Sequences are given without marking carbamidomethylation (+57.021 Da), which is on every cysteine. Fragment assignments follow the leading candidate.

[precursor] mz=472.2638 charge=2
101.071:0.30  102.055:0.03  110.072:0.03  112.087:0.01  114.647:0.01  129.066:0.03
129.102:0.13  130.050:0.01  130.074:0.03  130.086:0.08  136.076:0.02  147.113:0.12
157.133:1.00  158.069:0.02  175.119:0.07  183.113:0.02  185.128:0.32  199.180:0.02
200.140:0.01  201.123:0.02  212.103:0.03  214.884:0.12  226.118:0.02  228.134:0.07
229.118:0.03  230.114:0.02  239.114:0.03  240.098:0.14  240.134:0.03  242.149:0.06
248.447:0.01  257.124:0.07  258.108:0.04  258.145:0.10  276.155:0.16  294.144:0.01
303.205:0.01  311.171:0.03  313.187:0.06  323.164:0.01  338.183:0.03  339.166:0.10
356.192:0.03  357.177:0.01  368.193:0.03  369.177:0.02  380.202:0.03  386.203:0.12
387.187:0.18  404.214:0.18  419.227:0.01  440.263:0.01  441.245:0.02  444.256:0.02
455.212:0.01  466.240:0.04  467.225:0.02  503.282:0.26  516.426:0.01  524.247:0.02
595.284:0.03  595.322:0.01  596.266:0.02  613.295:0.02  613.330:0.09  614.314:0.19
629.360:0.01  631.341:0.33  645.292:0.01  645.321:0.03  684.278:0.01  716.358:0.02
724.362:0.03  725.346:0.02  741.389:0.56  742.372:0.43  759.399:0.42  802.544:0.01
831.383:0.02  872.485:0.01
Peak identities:
101.071  imm(Q)
102.055  imm(E)
129.102  y1-H2O
130.086  y1-NH3
147.113  y1
157.133  a2
185.128  b2
200.140  internal QV-CO
228.134  internal QV
230.114  internal QE-CO
240.098  internal QE-H2O
242.149  internal LQ
257.124  internal QQ
258.108  internal QE
258.145  y2-H2O
276.155  y2
313.187  b3
339.166  internal VQE-H2O
356.192  internal QQV
357.177  internal VQE
380.202  y6 2+
386.203  y3-H2O
387.187  y3-NH3
404.214  y3
441.245  b4
503.282  y4
613.330  y5-H2O
614.314  y5-NH3
631.341  y5
741.389  y6-H2O
742.372  y6-NH3
759.399  y6
872.485  y7
Peptide candidates:
  ALQQVQEK, 99%
PTMs: none
Precursor error: -0.4 ppm
Matched intensity: 84%
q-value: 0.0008
Protein's organism: Homo sapiens
Order taken from the database: none

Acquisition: Origin (species): Homo sapiens. Sample conditions: strain: U2OS; material: cell lysate pull-down (bound fraction); extract: nanotrap immunoprecipitation. Peptides were produced with trypsin as the protease. Mass spectrometer used: Q Exactive HF. Fragments with a clear isotope pattern were recalculated as singly charged ions.